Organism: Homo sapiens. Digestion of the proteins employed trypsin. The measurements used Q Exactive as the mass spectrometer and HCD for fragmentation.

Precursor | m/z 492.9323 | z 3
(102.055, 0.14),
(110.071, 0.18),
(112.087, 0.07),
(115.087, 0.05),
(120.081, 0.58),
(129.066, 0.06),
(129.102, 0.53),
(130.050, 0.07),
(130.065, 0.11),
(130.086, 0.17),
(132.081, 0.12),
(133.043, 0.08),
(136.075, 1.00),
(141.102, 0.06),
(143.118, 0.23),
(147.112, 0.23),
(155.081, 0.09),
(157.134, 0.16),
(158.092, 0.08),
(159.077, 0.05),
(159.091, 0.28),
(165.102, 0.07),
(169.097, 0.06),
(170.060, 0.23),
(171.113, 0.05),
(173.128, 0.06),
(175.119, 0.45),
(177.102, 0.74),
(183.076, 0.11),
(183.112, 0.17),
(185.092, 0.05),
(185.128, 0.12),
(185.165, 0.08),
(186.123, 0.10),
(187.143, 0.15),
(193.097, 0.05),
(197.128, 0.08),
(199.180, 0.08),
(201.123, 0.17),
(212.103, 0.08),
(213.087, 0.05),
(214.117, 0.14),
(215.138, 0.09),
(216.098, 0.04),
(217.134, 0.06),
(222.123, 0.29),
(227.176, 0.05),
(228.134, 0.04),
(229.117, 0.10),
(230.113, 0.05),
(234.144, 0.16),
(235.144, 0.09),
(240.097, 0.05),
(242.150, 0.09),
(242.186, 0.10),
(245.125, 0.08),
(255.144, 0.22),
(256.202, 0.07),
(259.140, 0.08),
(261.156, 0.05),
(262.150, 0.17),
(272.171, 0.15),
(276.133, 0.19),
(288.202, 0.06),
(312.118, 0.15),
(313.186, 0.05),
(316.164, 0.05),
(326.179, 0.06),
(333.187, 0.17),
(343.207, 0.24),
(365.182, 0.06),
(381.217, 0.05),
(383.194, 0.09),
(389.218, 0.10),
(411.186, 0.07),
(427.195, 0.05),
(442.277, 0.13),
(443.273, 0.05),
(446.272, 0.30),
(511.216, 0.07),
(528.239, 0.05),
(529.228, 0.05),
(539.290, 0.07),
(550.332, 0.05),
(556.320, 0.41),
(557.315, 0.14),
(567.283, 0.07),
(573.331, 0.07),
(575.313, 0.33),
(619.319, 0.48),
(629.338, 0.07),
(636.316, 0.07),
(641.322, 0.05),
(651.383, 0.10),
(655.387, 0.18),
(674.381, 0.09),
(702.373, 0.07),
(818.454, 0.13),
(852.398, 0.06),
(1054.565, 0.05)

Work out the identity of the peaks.
112.087 immonium R-NH3 | 136.075 immonium Y | 158.092 y1-NH3 | 175.119 y1 | 216.098 b2 | 255.144 y2-NH3 | 272.171 y2 | 313.186 int(VNV) | 326.179 y3-NH3 | 343.207 y3 | 427.195 b4-H2O | 442.277 y4 | 528.239 b5-H2O | 529.228 b5-NH3 | 539.290 y5-NH3 | 556.320 y5 | 641.322 b6-H2O | 655.387 y6 | 818.454 y7

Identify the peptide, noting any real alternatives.
QSTQTLYVNVAPR, 99%